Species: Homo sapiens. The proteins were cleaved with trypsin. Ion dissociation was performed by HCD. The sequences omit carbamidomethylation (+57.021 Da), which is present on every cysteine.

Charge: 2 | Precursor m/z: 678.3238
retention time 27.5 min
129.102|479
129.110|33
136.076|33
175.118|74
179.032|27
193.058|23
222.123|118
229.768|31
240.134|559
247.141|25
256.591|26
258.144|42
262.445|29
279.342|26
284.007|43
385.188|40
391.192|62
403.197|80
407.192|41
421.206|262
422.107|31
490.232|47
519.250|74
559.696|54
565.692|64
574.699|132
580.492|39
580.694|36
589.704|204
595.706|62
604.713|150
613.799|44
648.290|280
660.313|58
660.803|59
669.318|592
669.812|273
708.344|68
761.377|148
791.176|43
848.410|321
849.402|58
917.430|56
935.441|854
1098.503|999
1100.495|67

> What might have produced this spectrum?
1. [+42.0106]-SKYSSLEQSER, confident, 99%

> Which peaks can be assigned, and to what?
1098.503 -> y9, 935.441 -> y8, 669.318 -> parent-H2O^2, 240.134 -> b2-H2O, 848.410 -> y7, 648.290 -> y5, 669.812 -> parent-NH3^2, 421.206 -> b3, 761.377 -> y6, 403.197 -> b3-H2O, 175.118 -> y1, 519.250 -> y4, 391.192 -> y3, 917.430 -> y8-H2O, 490.232 -> b4-H2O, 613.799 -> y10^2, 258.144 -> b2, 136.076 -> Y immonium

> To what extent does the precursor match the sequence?
Computed m/z 678.3255, giving -2.5 ppm error.